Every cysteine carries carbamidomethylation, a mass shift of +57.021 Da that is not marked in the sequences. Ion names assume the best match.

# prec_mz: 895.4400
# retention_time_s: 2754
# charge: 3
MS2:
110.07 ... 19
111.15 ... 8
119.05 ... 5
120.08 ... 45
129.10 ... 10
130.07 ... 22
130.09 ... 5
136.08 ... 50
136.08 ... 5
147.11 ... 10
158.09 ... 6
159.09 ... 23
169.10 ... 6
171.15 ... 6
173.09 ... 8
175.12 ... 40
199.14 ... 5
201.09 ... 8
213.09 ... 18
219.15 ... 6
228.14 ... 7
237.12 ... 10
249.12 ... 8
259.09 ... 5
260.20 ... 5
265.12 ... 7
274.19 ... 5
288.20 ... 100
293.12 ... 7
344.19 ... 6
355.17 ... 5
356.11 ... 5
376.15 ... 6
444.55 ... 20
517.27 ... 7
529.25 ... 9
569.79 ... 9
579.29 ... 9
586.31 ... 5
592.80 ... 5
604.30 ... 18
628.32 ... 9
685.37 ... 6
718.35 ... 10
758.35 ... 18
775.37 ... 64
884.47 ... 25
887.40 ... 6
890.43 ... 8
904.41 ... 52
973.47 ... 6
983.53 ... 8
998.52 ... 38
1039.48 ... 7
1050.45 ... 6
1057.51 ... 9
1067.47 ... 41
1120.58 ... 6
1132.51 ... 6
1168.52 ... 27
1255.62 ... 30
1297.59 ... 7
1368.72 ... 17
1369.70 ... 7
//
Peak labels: 175.12 [y1], 288.20 [y2], 517.27 [y4], 604.30 [y5], 718.35 [y6], 775.37 [y7], 904.41 [y8], 1067.47 [y9], 1168.52 [y10], 884.47 [b8], 1369.70 [b12], 158.09 [y1-NH3], 758.35 [y7-NH3], 1050.45 [y9-NH3], 1297.59 [y11-H2O], 237.12 [int(TY-CO)], 249.12 [int(FT)], 265.12 [int(TY)], 293.12 [int(YE)], 120.08 [Imm-F], 136.08 [Imm-Y], 159.09 [Imm-W]
Assignment: (+42.01)-VVTEKSPTDWALFTYEGNSNDIR 0.90
PTMs: acetylation on the N-terminus
Cleavages seen: 11 of 22
Measured neutral mass: 2683.298 Da
Order not shown by the fragments: V1-T8, D9-L12, N20-D21

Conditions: The sample material stems from Homo sapiens. Cleavage enzyme: trypsin. Method used for fragmentation: HCD.